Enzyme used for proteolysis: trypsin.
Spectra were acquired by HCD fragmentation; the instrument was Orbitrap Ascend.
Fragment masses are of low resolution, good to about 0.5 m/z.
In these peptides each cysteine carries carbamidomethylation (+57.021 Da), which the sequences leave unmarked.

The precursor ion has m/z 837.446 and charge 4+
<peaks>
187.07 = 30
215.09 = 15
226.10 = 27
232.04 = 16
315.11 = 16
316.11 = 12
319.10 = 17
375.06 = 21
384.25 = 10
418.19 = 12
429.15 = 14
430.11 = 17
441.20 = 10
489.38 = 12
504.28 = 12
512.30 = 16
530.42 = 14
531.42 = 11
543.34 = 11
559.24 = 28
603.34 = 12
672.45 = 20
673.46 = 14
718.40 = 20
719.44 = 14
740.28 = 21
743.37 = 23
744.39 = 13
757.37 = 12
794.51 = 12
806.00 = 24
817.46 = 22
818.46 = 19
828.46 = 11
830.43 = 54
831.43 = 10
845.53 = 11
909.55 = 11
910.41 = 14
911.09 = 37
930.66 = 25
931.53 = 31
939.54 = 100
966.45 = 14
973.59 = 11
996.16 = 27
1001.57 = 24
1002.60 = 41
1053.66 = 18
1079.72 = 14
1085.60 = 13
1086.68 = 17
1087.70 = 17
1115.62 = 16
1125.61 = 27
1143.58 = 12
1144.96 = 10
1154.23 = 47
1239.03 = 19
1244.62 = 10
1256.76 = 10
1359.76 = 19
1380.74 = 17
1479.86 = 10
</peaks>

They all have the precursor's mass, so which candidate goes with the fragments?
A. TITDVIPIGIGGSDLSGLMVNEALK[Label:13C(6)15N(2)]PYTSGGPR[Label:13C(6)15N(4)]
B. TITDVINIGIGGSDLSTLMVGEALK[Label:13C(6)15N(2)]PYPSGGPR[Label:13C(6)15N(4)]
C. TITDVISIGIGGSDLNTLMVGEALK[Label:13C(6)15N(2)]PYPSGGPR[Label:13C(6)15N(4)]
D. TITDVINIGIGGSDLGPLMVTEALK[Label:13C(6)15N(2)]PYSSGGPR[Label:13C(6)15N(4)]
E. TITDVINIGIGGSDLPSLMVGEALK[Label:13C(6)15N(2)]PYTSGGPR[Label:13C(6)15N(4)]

The answer is TITDVINIGIGGSDLGPLMVTEALK[Label:13C(6)15N(2)]PYSSGGPR[Label:13C(6)15N(4)], option D.

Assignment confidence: near certain
Peak identities: [(187.07, "a2"), (215.09, "b2"), (512.30, "b5-H2O"), (530.42, "b5"), (740.28, "b7-NH3 or y14 2+"), (757.37, "b7"), (806.00, "y15 2+"), (830.43, "y8"), (831.43, "y8 iso1"), (909.55, "b9-H2O"), (911.09, "y17 2+"), (930.66, "y18-H2O 2+"), (939.54, "y18 2+"), (966.45, "y9"), (996.16, "y19 2+"), (1053.66, "y20 2+"), (1079.72, "y10"), (1125.61, "y22 2+ or b23-H2O 2+"), (1154.23, "y23 2+"), (1239.03, "y25 2+"), (1380.74, "y13"), (1479.86, "y14")]